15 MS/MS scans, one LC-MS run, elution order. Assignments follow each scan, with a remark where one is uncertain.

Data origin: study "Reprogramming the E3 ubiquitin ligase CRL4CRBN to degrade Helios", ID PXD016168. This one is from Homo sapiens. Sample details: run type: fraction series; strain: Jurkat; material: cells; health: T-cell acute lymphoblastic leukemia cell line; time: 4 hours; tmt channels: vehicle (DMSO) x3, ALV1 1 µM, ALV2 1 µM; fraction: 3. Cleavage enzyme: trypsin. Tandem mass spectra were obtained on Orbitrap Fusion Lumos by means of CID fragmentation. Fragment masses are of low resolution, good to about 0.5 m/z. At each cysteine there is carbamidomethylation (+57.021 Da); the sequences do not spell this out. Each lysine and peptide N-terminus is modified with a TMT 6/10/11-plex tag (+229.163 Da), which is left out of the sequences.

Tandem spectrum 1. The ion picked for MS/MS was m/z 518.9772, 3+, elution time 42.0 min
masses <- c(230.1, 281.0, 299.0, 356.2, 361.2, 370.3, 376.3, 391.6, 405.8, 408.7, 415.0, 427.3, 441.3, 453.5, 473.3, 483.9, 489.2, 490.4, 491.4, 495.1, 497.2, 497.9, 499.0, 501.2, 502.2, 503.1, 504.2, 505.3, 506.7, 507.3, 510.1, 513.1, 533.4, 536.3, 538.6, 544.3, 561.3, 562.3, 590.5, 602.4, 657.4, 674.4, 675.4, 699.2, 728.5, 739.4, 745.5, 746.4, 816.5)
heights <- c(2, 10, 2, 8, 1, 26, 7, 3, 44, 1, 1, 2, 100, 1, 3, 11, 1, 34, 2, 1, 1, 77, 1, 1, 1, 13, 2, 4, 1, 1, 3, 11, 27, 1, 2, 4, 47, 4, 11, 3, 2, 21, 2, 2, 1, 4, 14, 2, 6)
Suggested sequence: FAGPHAALANK (99%)
Labelled peaks: b5^2 at 370.3 | y1 at 376.3 | b6^2 at 405.8 | b7^2 at 441.3 | y2-NH3 at 473.3 | y2 at 490.4 | y2 iso1 at 491.4 | b8^2 at 497.9 | b3 at 505.3 | parent-H2O^3 at 513.1 | b9^2 at 533.4 | y3-NH3 at 544.3 | y3 at 561.3 | y3 iso1 at 562.3 | b10^2 at 590.5 | b4 at 602.4 | y4 at 674.4 | y4 iso1 at 675.4 | b5 at 739.4 | y5 at 745.5 | y5 iso1 at 746.4 | y6 at 816.5

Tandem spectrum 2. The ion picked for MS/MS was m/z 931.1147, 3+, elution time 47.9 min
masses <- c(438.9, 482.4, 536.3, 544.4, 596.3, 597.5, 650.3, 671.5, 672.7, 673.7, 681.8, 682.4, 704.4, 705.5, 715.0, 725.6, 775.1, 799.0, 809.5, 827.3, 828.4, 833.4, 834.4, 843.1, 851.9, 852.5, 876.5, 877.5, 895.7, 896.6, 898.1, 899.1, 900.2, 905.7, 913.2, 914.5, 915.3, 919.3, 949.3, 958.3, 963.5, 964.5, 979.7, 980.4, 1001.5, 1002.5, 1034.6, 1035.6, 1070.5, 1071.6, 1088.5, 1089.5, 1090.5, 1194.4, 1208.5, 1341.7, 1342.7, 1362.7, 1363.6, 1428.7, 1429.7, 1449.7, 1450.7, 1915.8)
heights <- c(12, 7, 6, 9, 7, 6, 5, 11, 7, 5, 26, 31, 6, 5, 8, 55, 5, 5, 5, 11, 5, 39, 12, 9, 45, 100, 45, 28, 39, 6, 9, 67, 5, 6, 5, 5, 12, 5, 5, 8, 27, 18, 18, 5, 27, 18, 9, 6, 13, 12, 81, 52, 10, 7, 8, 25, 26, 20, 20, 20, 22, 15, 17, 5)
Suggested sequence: NTVCEPASPGVSPACASPENCK via the M+1 peak (99%)
Labelled peaks: y5^2 at 438.9 | y6^2 at 482.4 | y2 at 536.3 | b3 at 544.4 | y3 at 650.3 | b11^2 at 671.5 | y10^2 at 681.8 | b4 at 704.4 | b12^2 at 715.0 | y11^2 at 725.6 | y12^2 at 775.1 | b14^2 at 799.0 | b5 at 833.4 | b5 iso1 at 834.4 | y14-H2O^2 at 843.1 | y14^2 at 851.9 | y5 at 876.5 | y5 iso1 at 877.5 | y15^2 at 895.7 | b16^2 at 914.5 | b17^2 at 958.3 | y6 at 963.5 | y6 iso1 at 964.5 | y17^2 at 979.7 | b7 at 1001.5 | b7 iso1 at 1002.5 | y7 at 1034.6 | y7 iso1 at 1035.6 | b8-H2O at 1070.5 | b8 at 1088.5 | b8 iso1 at 1089.5 | y8 at 1194.4 | b21^2 at 1208.5 | b11 at 1341.7 | b11 iso1 at 1342.7 | y10 at 1362.7 | y10 iso1 at 1363.6 | b12 at 1428.7 | b12 iso1 at 1429.7 | y11 at 1449.7 | y11 iso1 at 1450.7

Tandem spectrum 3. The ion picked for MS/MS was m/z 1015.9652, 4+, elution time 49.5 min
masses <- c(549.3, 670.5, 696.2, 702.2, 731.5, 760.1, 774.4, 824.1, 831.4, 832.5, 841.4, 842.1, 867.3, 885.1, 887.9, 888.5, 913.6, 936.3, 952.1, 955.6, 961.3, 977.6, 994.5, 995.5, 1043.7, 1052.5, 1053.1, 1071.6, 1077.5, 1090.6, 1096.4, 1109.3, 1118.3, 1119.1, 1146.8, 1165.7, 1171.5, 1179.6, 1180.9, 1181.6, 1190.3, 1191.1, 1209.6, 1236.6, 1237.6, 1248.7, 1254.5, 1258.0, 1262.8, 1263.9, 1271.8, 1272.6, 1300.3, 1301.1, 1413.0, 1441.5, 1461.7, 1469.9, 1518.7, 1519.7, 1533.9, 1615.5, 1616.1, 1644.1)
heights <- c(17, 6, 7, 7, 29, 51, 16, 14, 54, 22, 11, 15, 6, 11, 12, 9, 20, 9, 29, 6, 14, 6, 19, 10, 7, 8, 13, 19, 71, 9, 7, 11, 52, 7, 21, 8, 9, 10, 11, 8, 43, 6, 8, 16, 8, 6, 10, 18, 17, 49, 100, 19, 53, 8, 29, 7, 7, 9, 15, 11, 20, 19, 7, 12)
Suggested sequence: QPSGGQIHTGM(+15.99)GSYQQNSMGSYGPQGGQYGPQGGYPR via the M+1 peak (85%)
Labelled peaks: y5 at 549.3 | b11^2 at 670.5 | y14^2 at 731.5 | y15^2 at 760.1 | y7 at 774.4 | b14^2 at 824.1 | y8 at 831.4 | y8 iso1 at 832.5 | y17^2 at 885.1 | b15^2 at 887.9 | y18^2 at 913.6 | b16^2 at 952.1 | y9-NH3 at 977.6 | y9 at 994.5 | y9 iso1 at 995.5 | b18-H2O^2 at 1043.7 | b18^2 at 1052.5 | b19^2 at 1118.3 | b20^2 at 1146.8 | y11 at 1179.6 | b21^2 at 1190.3 | y12 at 1236.6 | y12 iso1 at 1237.6 | b22-H2O^2 at 1262.8 | b22^2 at 1271.8 | b23^2 at 1300.3 | b25^2 at 1413.0 | b26^2 at 1441.5 | y14 at 1461.7 | b27^2 at 1469.9 | y15 at 1518.7 | y15 iso1 at 1519.7 | b28^2 at 1533.9 | b29^2 at 1615.5 | b30^2 at 1644.1

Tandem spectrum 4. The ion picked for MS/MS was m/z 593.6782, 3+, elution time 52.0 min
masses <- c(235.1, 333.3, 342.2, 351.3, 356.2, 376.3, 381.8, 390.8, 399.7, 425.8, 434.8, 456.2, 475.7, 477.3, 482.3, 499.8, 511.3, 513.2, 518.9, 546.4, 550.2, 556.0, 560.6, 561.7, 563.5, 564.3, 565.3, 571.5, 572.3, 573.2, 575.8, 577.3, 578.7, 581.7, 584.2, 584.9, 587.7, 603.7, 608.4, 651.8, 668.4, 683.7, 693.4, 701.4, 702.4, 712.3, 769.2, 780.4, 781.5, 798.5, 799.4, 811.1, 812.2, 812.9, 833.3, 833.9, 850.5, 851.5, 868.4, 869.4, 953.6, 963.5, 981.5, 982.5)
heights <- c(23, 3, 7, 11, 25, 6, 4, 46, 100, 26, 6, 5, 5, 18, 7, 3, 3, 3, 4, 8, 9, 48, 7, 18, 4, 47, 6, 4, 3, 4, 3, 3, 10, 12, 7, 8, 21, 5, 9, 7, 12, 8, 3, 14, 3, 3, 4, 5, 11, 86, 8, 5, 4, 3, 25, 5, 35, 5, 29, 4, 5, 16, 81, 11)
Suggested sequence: GAVD(-18.01)GGLSIPHSTK (70%)
Labelled peaks: y4^2 at 351.3 | y1 at 376.3 | y5^2 at 399.7 | b8-H2O^2 at 425.8 | b8^2 at 434.8 | y2 at 477.3 | y7^2 at 499.8 | y3-H2O at 546.4 | y8^2 at 556.0 | y3 at 564.3 | y3 iso1 at 565.3 | y9^2 at 584.9 | parent-H2O^3 at 587.7 | b11^2 at 608.4 | b12^2 at 651.8 | b6 at 668.4 | y4 at 701.4 | y5-H2O at 780.4 | b7 at 781.5 | y5 at 798.5 | y5 iso1 at 799.4 | b8-H2O at 850.5 | b8-H2O iso1 at 851.5 | b8 at 868.4 | b8 iso1 at 869.4 | b9-H2O at 963.5 | b9 at 981.5 | b9 iso1 at 982.5

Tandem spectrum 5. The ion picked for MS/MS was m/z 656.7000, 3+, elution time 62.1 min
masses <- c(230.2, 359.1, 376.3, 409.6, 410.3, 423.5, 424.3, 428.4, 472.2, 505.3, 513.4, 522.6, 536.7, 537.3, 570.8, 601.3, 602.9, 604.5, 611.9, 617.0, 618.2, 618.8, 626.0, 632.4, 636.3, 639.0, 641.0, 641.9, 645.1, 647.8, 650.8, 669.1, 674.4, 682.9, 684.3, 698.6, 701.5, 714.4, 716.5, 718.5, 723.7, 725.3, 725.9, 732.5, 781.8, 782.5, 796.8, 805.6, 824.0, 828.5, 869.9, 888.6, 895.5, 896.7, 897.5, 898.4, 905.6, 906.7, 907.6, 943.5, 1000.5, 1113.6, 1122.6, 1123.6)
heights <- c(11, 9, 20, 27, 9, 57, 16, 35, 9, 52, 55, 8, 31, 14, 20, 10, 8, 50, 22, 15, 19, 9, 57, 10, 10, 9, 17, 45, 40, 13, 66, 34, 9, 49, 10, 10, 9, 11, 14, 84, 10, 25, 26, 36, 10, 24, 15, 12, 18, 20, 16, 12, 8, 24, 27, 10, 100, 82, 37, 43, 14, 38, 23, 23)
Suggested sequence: IEEINN(+0.98)GLHNVEK (98%)
Labelled peaks: y1 at 376.3 | y5^2 at 428.4 | b6^2 or b2 at 472.2 | y2 at 505.3 | y7^2 at 513.4 | y8^2 at 570.8 | b3 at 601.3 | y3 at 604.5 | b9-H2O^2 at 617.0 | b9^2 at 626.0 | parent-H2O^3 at 650.8 | b10^2 at 682.9 | y10^2 at 684.3 | y4-NH3 at 701.5 | b4 at 714.4 | y4 at 718.5 | b11^2 at 732.5 | b12^2 at 796.8 | b5 at 828.5 | b6 at 943.5 | b7 at 1000.5 | b8 at 1113.6 | y8-H2O at 1122.6

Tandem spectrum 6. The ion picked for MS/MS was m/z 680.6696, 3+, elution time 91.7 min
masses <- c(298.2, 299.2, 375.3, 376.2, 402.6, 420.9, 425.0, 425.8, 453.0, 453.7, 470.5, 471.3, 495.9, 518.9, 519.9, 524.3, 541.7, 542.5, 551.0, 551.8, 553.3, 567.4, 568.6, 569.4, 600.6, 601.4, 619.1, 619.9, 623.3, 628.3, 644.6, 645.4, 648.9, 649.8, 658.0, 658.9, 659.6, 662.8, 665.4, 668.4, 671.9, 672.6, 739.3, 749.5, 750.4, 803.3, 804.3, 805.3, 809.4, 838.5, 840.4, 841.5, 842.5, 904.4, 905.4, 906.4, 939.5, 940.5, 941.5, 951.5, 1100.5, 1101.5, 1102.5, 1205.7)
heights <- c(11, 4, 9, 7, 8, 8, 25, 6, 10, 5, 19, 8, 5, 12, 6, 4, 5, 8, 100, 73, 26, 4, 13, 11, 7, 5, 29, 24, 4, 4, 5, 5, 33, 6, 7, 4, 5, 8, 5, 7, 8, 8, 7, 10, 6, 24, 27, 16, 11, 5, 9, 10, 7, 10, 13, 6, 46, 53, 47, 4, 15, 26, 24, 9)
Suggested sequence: SYSLCVPVTPDAGCGAR via the M+1 peak (70%)
Labelled peaks: y8^2 at 402.6 | y9^2 at 453.0 | b7^2 at 518.9 | y11^2 at 551.0 | b3 at 567.4 | b8^2 at 568.6 | y12^2 at 600.6 | b9^2 at 619.1 | y8 at 803.3 | b5 at 840.4 | y9 at 904.4 | b6 at 939.5 | y11 at 1100.5

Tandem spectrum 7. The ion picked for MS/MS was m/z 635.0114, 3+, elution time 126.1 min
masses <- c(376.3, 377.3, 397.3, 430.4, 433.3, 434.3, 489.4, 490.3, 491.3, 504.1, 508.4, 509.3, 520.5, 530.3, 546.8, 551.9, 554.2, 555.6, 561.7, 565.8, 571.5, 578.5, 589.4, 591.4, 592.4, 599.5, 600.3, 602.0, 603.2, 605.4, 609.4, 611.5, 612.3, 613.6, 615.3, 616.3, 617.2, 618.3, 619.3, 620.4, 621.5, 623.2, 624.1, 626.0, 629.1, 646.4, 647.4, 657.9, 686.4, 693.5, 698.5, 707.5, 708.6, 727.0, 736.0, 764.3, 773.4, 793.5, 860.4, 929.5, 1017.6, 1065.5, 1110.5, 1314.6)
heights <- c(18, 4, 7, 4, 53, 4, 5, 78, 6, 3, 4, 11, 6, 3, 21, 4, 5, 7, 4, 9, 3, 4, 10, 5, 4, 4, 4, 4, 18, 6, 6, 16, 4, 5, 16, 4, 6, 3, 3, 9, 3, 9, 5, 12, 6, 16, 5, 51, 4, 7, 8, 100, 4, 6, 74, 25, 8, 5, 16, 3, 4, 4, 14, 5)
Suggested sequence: SLN(+0.98)SDISYFGVGGK (90%)
Labelled peaks: y1 at 376.3 | y1 iso1 at 377.3 | y6^2 at 397.3 | b2 at 430.4 | y2 at 433.3 | y2 iso1 at 434.3 | y3 at 490.3 | y3 iso1 at 491.3 | b8-H2O^2 at 546.8 | y4 at 589.4 | b4-NH3 at 615.3 | b4-NH3 iso1 at 616.3 | b9-H2O^2 at 620.4 | y5 at 646.4 | y5 iso1 at 647.4 | b10^2 at 657.9 | b11^2 at 707.5 | b12^2 at 736.0 | b13^2 at 764.3 | y6 at 793.5 | b6 at 860.4 | b7-H2O at 929.5 | b8 at 1110.5 | b10 at 1314.6

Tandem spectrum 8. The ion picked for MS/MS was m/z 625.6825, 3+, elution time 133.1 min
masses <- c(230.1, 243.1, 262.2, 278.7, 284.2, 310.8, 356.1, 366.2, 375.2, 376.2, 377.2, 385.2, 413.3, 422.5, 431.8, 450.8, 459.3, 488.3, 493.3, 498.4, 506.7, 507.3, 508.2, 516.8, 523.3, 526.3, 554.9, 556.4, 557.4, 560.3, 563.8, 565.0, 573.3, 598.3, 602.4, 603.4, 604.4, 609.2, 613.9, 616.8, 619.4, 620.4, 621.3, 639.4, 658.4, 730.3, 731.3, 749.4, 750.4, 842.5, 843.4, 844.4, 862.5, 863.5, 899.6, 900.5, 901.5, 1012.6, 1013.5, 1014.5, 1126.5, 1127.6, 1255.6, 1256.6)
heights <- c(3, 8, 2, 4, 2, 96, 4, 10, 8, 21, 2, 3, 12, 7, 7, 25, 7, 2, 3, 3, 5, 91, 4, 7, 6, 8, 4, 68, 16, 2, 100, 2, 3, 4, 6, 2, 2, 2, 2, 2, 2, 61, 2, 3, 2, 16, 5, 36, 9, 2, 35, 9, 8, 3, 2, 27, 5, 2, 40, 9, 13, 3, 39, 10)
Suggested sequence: DNN(+0.98)GVIGLLEPM(+15.99)K (95%)
Labelled peaks: y2^2 at 262.2 | y3^2 at 310.8 | b5^2 or y4-H2O^2 at 366.2 | y4^2 at 375.2 | y1 at 376.2 | y1 iso1 at 377.2 | b6-H2O^2 at 413.3 | y5^2 at 431.8 | b7^2 at 450.8 | b2 at 459.3 | y6^2 at 488.3 | b8-H2O^2 at 498.4 | b8^2 at 507.3 | y7^2 at 516.8 | y2 at 523.3 | b9-H2O^2 at 554.9 | b9^2 at 563.8 | y8^2 at 573.3 | y3-H2O at 602.4 | y3-H2O iso1 at 603.4 | y9-H2O^2 at 613.9 | y3 at 620.4 | y3 iso1 at 621.3 | b5 at 730.3 | y4 at 749.4 | b6 at 843.4 | b6 iso1 at 844.4 | y5 at 862.5 | y5 iso1 at 863.5 | b7 at 900.5 | b7 iso1 at 901.5 | b8 at 1013.5 | b8 iso1 at 1014.5 | b9 at 1126.5 | b9 iso1 at 1127.6 | b10 at 1255.6 | b10 iso1 at 1256.6

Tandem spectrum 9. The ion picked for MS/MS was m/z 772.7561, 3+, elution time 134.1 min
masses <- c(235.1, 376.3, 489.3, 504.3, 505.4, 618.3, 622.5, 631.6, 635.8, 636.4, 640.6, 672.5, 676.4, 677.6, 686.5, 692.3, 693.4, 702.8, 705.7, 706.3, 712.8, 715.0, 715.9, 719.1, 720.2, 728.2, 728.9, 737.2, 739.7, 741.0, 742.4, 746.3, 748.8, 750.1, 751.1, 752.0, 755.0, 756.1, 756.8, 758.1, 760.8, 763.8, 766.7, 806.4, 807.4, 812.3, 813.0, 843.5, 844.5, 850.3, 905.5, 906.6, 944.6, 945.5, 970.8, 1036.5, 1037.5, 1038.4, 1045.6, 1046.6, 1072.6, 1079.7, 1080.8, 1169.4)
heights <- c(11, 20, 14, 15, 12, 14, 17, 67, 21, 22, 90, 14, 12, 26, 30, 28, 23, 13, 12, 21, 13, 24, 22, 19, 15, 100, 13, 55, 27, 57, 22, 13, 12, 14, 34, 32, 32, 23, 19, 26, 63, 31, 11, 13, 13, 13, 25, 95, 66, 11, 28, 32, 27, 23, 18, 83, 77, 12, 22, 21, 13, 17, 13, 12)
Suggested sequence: SFLDNVMPHTTPELQK via the M+1 peak (99%)
Labelled peaks: y1 at 376.3 | y2 at 504.3 | y14^3 at 618.3 | b9^2 at 635.8 | y9^2 at 640.6 | b10^2 at 686.5 | b4 at 692.3 | y10^2 at 706.3 | b11^2 at 737.2 | parent-H2O^3 at 766.7 | b5 at 806.4 | y12^2 at 812.3 | y5 at 843.5 | y5 iso1 at 844.5 | b13^2 at 850.3 | b6 at 905.5 | b14^2 at 906.6 | y6 at 944.6 | b7 at 1036.5 | y7 at 1045.6

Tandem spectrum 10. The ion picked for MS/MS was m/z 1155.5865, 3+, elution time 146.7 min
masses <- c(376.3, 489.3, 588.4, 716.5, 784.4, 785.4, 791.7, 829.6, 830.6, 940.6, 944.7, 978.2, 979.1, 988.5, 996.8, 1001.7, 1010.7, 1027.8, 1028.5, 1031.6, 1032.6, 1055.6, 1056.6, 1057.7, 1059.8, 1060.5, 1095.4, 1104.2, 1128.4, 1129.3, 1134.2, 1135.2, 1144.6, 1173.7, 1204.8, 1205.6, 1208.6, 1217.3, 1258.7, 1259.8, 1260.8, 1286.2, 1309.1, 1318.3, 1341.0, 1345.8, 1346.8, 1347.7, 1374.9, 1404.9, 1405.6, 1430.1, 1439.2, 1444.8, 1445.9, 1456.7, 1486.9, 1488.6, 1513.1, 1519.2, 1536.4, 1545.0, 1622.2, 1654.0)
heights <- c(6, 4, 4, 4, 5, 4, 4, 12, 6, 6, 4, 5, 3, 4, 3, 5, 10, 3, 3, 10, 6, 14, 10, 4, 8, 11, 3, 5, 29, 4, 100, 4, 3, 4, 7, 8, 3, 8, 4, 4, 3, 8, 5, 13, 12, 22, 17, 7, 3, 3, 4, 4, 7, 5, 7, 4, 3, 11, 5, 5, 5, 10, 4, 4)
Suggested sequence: VVNIEGVDSN(+0.98)M(+15.99)CCGTHVSNLSDLQVIK via the M+1 peak (75%) / VVNIEGVDSNM(+15.99)CCGTHVSN(+0.98)LSDLQVIK via the M+1 peak (10%)
Labelled peaks under the best match: y1 at 376.3 | y2 at 489.3 | y3 at 588.4 | y4 at 716.5 | b5 at 784.4 | y5 at 829.6 | y5 iso1 at 830.6 | b7 at 940.6 | y6 at 944.7 | b16^2 at 1010.7 | y7 at 1031.6 | y7 iso1 at 1032.6 | b8 at 1055.6 | b8 iso1 at 1056.6 | b17^2 at 1059.8 | y17^2 at 1104.2 | y8 at 1144.6 | b20^2 at 1217.3 | y9 at 1258.7 | y9 iso1 at 1259.8 | b22-H2O^2 at 1309.1 | b22^2 at 1318.3 | y22^2 at 1341.0 | y10 at 1345.8 | y10 iso1 at 1346.8 | y11 at 1444.8 | b25^2 at 1488.6 | b26^2 at 1545.0

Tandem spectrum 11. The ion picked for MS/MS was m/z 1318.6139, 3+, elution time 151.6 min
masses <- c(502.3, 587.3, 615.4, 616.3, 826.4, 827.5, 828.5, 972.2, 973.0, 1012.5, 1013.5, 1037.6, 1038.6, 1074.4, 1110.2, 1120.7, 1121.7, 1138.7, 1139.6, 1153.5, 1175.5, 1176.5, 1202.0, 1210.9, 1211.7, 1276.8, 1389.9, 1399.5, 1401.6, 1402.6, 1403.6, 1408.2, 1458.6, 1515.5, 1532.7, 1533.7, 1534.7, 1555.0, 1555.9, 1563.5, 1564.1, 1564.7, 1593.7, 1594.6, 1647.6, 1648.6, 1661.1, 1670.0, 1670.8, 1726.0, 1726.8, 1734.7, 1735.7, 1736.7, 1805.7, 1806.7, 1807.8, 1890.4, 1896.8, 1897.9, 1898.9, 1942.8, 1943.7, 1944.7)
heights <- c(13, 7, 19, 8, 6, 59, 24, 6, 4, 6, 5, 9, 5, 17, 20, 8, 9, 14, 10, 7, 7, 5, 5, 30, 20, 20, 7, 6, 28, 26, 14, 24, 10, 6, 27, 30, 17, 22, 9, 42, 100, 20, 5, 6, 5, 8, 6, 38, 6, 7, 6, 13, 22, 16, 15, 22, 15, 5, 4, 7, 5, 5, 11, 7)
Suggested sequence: SANIPDPLTPSESTQ(+0.98)ELHASDMPEYSVTNEFCR via the M+1 peak (90%)
Labelled peaks: b3 at 502.3 | a4 at 587.3 | b4 at 615.4 | b4 iso1 at 616.3 | y6 at 826.4 | b6 at 827.5 | b6 iso1 at 828.5 | y16^2 at 972.2 | y8 at 1012.5 | y8 iso1 at 1013.5 | b8 at 1037.6 | b8 iso1 at 1038.6 | b18^2 at 1074.4 | b19^2 at 1110.2 | b9-H2O at 1120.7 | b9-NH3 at 1121.7 | b9 at 1138.7 | b9 iso1 at 1139.6 | b20^2 at 1153.5 | y9 at 1175.5 | y9 iso1 at 1176.5 | b21^2 at 1210.9 | b22^2 at 1276.8 | b24^2 at 1389.9 | y11 at 1401.6 | y11 iso1 at 1402.6 | y24^2 at 1408.2 | y25^2 at 1458.6 | y12 at 1532.7 | y12 iso1 at 1533.7 | y27^2 at 1563.5 | y13 at 1647.6 | y29^2 at 1670.0 | y14 at 1734.7 | y15 at 1805.7 | b16 at 1897.9 | b16 iso1 at 1898.9 | y16 at 1942.8

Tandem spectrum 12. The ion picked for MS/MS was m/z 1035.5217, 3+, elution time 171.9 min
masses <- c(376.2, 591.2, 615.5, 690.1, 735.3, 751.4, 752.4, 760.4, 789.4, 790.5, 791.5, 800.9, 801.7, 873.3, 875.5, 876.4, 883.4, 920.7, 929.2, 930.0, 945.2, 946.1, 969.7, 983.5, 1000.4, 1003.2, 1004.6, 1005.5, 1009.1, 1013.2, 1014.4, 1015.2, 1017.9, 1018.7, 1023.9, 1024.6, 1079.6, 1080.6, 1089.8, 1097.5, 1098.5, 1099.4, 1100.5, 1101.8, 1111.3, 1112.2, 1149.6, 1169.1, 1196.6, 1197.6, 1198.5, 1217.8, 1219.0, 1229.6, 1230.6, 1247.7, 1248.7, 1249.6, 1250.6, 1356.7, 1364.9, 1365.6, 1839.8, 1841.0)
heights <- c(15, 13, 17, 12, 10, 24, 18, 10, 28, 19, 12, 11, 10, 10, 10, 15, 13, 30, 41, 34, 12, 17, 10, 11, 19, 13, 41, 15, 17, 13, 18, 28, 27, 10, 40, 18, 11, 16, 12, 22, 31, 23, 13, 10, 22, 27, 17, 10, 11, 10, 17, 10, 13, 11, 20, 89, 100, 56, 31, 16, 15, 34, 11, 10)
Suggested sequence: NFQAVSQGSVPSSVMSAVNTMCNTK via the M+2 peak (80%)
Labelled peaks: y1 at 376.2 | y3 or a3 at 591.2 | y4 at 751.4 | b13^2 at 760.4 | b5 at 789.4 | b6 at 876.4 | y6 at 983.5 | b7 at 1004.6 | b7 iso1 at 1005.5 | y7-H2O at 1079.6 | y7-NH3 at 1080.6 | y7 at 1097.5 | b20^2 at 1111.3 | y8 at 1196.6 | y8 iso1 at 1197.6 | b10-H2O at 1229.6 | b10-NH3 at 1230.6 | b10 at 1247.7

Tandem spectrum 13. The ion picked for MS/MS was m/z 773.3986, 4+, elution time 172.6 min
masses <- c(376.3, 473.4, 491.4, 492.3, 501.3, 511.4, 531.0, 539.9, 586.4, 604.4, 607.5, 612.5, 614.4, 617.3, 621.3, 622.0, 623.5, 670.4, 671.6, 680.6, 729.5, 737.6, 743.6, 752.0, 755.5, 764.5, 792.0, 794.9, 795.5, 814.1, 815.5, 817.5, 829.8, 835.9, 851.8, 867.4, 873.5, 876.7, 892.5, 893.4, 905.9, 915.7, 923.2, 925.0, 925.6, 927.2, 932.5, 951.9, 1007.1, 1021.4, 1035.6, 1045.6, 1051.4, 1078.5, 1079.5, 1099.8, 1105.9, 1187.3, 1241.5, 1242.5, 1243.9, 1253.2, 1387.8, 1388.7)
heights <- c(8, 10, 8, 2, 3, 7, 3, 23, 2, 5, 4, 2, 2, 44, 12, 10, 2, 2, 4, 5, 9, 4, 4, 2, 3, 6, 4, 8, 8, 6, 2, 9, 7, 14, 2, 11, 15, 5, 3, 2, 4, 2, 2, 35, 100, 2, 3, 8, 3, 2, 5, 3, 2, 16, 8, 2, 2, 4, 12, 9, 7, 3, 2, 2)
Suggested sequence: NDTGFQEGYPYPYPHTLYLLDK via the M+1 peak (99%)
Labelled peaks: y1 at 376.3 | y2-H2O at 473.4 | y2 at 491.4 | y2 iso1 at 492.3 | b8^2 at 539.9 | y3 at 604.4 | b4 at 617.3 | b9^2 at 621.3 | b5 at 764.5 | y11^2 at 794.9 | y12-H2O^2 at 867.4 | y12^2 at 876.7 | b6 at 892.5 | b6 iso1 at 893.4 | y13^2 at 925.0 | b8 at 1078.5 | b8 iso1 at 1079.5 | y16^2 at 1099.8 | b9 at 1241.5 | b9 iso1 at 1242.5

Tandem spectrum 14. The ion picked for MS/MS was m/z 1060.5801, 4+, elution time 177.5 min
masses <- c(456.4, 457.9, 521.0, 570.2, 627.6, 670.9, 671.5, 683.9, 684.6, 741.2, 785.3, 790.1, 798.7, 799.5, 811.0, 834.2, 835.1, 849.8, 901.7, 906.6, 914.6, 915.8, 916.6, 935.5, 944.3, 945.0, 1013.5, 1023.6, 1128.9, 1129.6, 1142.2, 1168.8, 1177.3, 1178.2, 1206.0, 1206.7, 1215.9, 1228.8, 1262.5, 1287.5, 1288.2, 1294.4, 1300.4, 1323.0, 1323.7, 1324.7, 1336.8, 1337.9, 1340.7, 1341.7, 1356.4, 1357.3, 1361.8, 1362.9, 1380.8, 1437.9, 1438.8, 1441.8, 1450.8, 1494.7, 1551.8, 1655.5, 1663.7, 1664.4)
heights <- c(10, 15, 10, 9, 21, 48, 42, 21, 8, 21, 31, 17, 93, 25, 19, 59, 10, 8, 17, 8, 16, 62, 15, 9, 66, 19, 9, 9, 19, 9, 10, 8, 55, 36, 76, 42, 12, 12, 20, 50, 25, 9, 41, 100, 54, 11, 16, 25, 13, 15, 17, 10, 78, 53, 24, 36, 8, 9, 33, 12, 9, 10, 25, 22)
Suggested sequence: LITKPQNLNDAYGPPSNFLEIDVSNPQTVGVGR(+14.02)GR (30%)
Labelled peaks: b2 at 456.4 | b4^2 at 457.9 | y10^2 at 521.0 | b7^2 at 627.6 | y13^2 at 670.9 | b8^2 at 683.9 | b9^2 at 741.2 | y22^3 or y15^2 at 785.3 | b10^2 at 798.7 | b11^2 at 834.2 | y16^2 at 849.8 | b4 at 914.6 | b12^2 at 915.8 | b13^2 at 944.3 | y10-NH3 at 1023.6 | y21^2 at 1128.9 | y22^2 at 1177.3 | y23^2 at 1206.0 | y24^2 at 1287.5 | y25^2 at 1323.0 | y13 at 1340.7 | y15-NH3 at 1551.8 | y31^2 at 1663.7

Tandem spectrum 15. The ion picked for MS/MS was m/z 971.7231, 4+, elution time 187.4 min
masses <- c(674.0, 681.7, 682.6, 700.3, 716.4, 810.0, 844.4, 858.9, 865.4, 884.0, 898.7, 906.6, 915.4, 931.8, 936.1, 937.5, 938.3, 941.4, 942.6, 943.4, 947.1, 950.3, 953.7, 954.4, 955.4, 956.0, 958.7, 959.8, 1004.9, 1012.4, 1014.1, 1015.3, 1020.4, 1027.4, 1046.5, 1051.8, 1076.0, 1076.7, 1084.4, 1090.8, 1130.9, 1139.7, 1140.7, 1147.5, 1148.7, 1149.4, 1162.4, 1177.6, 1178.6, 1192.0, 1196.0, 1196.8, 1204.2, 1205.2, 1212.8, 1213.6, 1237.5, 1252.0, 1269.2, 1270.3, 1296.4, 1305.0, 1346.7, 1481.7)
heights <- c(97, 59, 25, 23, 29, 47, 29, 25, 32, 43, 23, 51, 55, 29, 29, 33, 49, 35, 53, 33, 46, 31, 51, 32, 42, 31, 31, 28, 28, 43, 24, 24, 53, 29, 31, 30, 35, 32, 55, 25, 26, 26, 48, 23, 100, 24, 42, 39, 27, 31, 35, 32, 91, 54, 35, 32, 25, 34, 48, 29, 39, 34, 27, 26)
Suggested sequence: QEELDAMTQALQEQDSAFGAVHAQM(+15.99)HAAVGQLGR via the M+1 peak (75%) / QEELDAMTQALQEQDSAFGAVHAQ(+0.98)M(+15.99)HAAVGQLGR (10%)
The 1 Da shift has two readings: isotope or deamidation.
Labelled peaks under the best match: y7 at 700.3 | b5 at 844.4 | b6 at 915.4 | y29^3 at 1014.1 | y20^2 at 1020.4 | b7 at 1046.5 | y21^2 at 1084.4 | y22-H2O^2 at 1139.7 | b8 at 1147.5 | y22^2 at 1148.7 | y23^2 at 1212.8 | y24^2 at 1269.2 | y25^2 at 1305.0 | b10 at 1346.7